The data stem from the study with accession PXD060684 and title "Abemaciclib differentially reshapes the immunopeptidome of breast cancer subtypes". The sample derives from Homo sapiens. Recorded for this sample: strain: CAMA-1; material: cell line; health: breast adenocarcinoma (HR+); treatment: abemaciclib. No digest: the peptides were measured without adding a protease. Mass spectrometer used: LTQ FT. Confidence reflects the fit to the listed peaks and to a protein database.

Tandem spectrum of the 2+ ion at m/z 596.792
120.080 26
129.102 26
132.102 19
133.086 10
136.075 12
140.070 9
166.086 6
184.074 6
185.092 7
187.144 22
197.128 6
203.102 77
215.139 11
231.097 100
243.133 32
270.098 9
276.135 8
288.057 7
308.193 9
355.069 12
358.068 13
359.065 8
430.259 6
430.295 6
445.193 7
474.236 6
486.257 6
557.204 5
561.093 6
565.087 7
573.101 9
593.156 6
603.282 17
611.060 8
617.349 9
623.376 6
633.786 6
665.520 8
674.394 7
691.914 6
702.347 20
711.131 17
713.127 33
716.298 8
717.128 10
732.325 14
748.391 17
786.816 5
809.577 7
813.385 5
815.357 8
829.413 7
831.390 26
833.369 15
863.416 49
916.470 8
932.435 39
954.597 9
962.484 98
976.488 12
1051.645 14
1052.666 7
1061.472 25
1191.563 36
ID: TEVDMKEVEL (99%)
Mods: none | Chemical formula: C50H85N11O20S | Calculated mass: 1191.5693 Da | Intensity explained: 48% | Bond coverage: 7 of 9 | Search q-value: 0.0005 | Protein: Amino acid transporter heavy chain SLC3A2 (SLC3A2, P08195) | Position in protein: 106-115 | Species: Homo sapiens | Observed mass: 1191.569 Da | Residues whose order the peaks leave open: T1-E2, K6-E7
Peak identities: y1 132.102 | a2 203.102 | b2 231.097 | y2-H2O 243.133 | b4 445.193 | VDMK internal 474.236 | KEVE internal 486.257 | y5 617.349 | y6 748.391 | b7-H2O 815.357 | b7 833.369 | y7 863.416 | b8 932.435 | y8 962.484 | b9 1061.472